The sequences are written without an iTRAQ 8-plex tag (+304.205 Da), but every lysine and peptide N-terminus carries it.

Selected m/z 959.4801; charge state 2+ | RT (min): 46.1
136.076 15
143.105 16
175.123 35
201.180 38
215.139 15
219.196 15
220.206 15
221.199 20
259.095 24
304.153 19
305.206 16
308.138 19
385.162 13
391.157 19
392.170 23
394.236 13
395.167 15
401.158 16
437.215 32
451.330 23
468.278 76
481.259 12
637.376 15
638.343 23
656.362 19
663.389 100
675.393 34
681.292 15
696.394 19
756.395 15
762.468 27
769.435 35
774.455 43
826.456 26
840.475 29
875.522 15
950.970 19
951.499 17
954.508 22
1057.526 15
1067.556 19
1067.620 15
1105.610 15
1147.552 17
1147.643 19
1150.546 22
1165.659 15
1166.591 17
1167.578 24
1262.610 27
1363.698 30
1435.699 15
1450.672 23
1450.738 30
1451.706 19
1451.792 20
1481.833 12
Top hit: YSTIANIAVEDFDR
Assignment confidence: 0.99
Mods: only the fixed ones | Share of listed intensity explained: 30% | Cleavages seen: 10 of 13
Identified fragments: 136.076 (Imm-Y); 175.123 (y1); 437.215 (y3); 468.278 (b1); 638.343 (b3-H2O); 656.362 (b3); 681.292 (y5); 769.435 (b4); 840.475 (b5); 950.970 (prec-NH3++); 954.508 (b6); 1067.620 (b7); 1363.698 (y12); 1450.738 (y13)

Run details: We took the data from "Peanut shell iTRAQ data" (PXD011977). The sample comes from Arachis hypogaea. Conditions of this sample: run type: fraction series; material: shell; extract: high-pH reversed-phase peptide fraction; itraq channels: mixed treatment conditions. Digestion was done with trypsin. Measurements were performed with TripleTOF 5600 as the instrument.